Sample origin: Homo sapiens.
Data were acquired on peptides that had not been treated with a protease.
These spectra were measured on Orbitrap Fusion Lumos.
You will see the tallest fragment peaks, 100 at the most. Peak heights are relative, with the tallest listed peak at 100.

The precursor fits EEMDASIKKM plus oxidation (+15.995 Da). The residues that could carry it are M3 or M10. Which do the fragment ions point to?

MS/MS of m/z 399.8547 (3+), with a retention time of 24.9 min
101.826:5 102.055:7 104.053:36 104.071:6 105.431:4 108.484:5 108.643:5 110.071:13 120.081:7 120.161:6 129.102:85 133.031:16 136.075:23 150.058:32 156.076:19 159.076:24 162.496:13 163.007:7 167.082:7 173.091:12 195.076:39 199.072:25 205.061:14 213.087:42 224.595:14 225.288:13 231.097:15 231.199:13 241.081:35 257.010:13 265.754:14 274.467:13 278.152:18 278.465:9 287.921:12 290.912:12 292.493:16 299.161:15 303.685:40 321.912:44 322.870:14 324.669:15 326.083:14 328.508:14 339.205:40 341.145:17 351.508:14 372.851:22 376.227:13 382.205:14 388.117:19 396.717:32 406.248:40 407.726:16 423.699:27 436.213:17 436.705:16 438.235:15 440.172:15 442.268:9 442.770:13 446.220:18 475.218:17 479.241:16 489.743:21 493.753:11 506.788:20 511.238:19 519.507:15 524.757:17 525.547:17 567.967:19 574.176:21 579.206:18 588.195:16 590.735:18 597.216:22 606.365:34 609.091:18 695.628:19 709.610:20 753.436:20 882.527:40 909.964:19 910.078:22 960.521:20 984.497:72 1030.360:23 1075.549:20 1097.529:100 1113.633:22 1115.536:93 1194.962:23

The site that agrees with y5 2+ at 303.685, y6 2+ at 339.205 and y3 at 406.248 is M3 and not M10. The modification is assigned to M3: EEM[Oxidation]DASIKKM.

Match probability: 99%
Annotation: b9-CH4SO (984.497), y3 (406.248), y6 2+ (339.205), y5 2+ (303.685), Imm-M (104.053), b2-H2O (241.081), y5 (606.365), y1 (150.058), y7 2+ (396.717), b5-H2O (574.176), b3-H2O (388.117), y2 (278.152), b9 2+ (524.757), a2 (231.097), a1 (102.055)